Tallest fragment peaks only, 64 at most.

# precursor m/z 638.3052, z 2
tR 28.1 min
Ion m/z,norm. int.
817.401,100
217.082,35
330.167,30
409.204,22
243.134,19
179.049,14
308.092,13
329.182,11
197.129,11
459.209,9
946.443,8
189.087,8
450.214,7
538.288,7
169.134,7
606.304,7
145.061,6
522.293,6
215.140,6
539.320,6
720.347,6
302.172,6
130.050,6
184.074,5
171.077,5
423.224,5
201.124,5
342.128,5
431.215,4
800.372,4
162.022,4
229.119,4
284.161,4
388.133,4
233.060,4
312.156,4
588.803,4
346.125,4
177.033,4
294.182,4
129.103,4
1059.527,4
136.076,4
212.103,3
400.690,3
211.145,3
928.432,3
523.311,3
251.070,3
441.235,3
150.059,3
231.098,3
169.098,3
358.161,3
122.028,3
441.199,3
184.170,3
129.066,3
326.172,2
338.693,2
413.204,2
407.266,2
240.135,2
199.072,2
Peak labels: y1 +M (150.059); y4 +RSG (450.214); y6 +GV (606.304); y7 +N (720.347); y8 +P (817.401); y8²⁺ (409.204); y9 +E (946.443); y10 +L (1059.527); b2 +TD (217.082); b3 +L (330.167); b4 +E (459.209); y8-NH3 (800.372); y8-NH3²⁺ (400.690); y9-H2O (928.432); b2-H2O (199.072); b3-H2O (312.156); b4-H2O (441.199); a2 (189.087); a3 (302.172); a4 (431.215); int(SG) (145.061); int(DL-CO) (201.124); int(PN) (212.103); int(LE-CO) (215.140); int(DL) (229.119); int(LE) (243.134); int(DLE) (358.161)
Match: TDLEPNGVRSGM, probability 99%
Modifications: none; Elemental formula: C51H86N16O20S; Calculated mass: 1274.5925 Da; Precursor error: +2.6 ppm; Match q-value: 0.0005; Protein: 4-hydroxyphenylpyruvate dioxygenase (Hpd, P49429); Observed mass: 1274.596 Da

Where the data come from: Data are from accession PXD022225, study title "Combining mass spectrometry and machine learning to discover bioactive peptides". The sample is from Mus musculus. The sample: material: liver; strain: C57BL/KS; genotype: Lepr db/+; health: lean control; time: age 15 weeks. Protease: none. Precursors were fragmented using HCD.